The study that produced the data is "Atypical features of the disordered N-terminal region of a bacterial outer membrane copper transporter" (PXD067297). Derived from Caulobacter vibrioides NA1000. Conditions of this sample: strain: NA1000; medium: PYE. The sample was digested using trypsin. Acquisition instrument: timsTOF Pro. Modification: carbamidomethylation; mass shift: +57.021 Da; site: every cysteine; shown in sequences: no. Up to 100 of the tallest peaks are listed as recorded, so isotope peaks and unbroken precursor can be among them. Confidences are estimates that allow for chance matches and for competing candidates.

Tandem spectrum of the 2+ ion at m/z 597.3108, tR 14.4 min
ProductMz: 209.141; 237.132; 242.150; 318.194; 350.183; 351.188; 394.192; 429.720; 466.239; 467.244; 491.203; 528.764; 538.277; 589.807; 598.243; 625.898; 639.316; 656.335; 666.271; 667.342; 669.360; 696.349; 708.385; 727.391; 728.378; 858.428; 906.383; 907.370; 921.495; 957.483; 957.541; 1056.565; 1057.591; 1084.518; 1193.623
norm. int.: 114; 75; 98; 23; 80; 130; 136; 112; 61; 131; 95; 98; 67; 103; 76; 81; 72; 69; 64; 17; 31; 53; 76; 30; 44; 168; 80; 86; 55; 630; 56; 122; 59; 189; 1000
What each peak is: 1193.62: parent, 957.48: y(9), 858.43: y(8), 467.24: b(4), 1056.57: y(10), 209.14: a(2), 429.72: y(8)++, 242.15: int ALG, 708.39: b(7), 237.13: b(2), 639.32: y(6)-NH3, 656.34: y(6), 538.28: b(5), 727.39: y(7), 318.19: b(3)-H2O
Sequence: HVVMALGHSSR
P(correct): 99%
Competing matches: none
Modifications: none
Precursor error: -5.4 ppm
Intensity explained: 64%
From protein: FAD-dependent dehydrogenase (CCNA_01490, A0A0H3C7H0)
Location: 263-273
Precursor neutral mass: 1192.607 Da